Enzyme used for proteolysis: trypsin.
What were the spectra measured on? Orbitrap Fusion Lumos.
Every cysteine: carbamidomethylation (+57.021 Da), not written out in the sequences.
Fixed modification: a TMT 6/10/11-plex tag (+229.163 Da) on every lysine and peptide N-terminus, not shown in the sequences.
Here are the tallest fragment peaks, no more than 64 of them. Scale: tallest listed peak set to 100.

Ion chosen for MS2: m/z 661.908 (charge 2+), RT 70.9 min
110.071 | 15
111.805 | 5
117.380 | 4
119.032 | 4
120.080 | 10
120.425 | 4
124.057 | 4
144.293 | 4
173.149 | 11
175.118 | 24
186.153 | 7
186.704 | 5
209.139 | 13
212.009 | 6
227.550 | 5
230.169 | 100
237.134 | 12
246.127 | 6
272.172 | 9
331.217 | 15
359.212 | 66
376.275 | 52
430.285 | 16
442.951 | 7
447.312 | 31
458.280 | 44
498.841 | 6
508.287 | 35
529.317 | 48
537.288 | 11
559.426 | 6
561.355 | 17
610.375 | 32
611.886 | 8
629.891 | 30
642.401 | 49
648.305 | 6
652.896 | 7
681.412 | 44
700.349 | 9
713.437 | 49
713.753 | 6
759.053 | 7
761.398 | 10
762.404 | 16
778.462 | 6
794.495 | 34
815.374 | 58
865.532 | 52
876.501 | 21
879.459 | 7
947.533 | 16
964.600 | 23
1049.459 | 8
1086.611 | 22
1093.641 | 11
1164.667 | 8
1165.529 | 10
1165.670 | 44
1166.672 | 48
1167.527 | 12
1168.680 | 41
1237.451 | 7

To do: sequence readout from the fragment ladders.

At charge 2+, a precursor m/z of 661.908 gives a neutral mass of 1321.801 Da.

y ladder from the C-terminus, baseline water + proton = 19.018:
y1 376.275: +357.257 = K(+229.16)
y2 447.312: +71.037 = A
y3 610.375: +163.063 = Y
y4 681.412: +71.037 = A
y5 794.495: +113.083 = L/I
y6 865.532: +71.037 = A
y7 964.600: +99.068 = V
MH+ minus the last y ion: 358.21 = E with the terminal +229.16

b series, read from the N-terminus, beginning at a proton (1.007):
b1 359.212: +358.205 = E with the terminal +229.16
b2 458.280: +99.068 = V
b3 529.317: +71.037 = A
b4 642.401: +113.084 = L/I
b5 713.437: +71.036 = A
b6 876.501: +163.064 = Y
b7 947.533: +71.032 = A
Interval from the last b ion to the full peptide (MH+ less H2O): 357.27 = K(+229.16)

The matching peptide is EVALAYAK; 1321.801 Da is its calculated mass. Note that the steps do not separate L from I.

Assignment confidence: confident
Annotated peaks: 230.169 -> tag ion; 359.212 -> b1; 865.532 -> y6; 376.275 -> y1; 713.437 -> b5; 642.401 -> b4; 529.317 -> b3; 681.412 -> y4; 458.280 -> b2; 794.495 -> y5; 610.375 -> y3; 447.312 -> y2; 964.600 -> y7; 876.501 -> b6; 947.533 -> b7; 430.285 -> a2; 331.217 -> a1; 652.896 -> parent-H2O++